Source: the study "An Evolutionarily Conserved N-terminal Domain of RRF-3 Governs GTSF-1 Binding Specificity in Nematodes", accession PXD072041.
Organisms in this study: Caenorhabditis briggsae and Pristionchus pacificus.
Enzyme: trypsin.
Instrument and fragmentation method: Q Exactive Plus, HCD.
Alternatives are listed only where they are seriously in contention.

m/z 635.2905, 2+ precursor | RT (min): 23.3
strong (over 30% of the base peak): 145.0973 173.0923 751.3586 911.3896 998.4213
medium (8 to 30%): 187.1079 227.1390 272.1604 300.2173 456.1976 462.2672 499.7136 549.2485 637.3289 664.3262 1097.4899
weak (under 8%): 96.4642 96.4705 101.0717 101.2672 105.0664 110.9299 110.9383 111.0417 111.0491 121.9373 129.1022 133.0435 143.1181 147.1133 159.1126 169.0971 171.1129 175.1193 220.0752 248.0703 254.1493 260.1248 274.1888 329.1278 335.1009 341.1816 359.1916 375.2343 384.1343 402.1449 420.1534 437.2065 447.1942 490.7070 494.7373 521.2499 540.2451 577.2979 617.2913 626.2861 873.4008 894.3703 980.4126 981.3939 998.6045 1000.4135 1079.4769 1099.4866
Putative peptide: TAVSC(+57.02)SSDSTVR (confident)
Modified residues: carbamidomethylation on C5; Monoisotopic mass: 1268.5667 Da; Matched intensity: 83%; Bonds covered: 10 of 11; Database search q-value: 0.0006; Protein match: Pre-mRNA-processing factor 19 (WBGene00104916, A0A454XIM4); Protein positions: 266-277; Protein's organism: Pristionchus pacificus; Residues the ladder does not order: T1-A2
Annotated peaks: 133.0435 is C(cam) immonium; 143.1181 is int. AV-CO; 145.0973 is a2; 159.1126 is int. VS-CO; 169.0971 is int. VS-H2O; 171.1129 is int. AV; 173.0923 is b2; 175.1193 is y1; 187.1079 is int. VS; 220.0752 is int. SC(+57.02)-CO; 248.0703 is int. SC(+57.02); 254.1493 is b3-H2O; 272.1604 is b3; 274.1888 is y2; 335.1009 is int. SC(+57.02)S; 341.1816 is b4-H2O; 359.1916 is b4; 375.2343 is y3; 447.1942 is y8-H2O++; 456.1976 is y8++; 462.2672 is y4; 490.7070 is y9-H2O++; 499.7136 is y9++; 540.2451 is y10-H2O++; 549.2485 is y10++; 577.2979 is y5; 626.2861 is parent-H2O++; 664.3262 is y6; 751.3586 is y7; 894.3703 is y8-NH3; 911.3896 is y8; 980.4126 is y9-H2O; 981.3939 is y9-NH3; 998.4213 is y9; 1079.4769 is y10-H2O; 1097.4899 is y10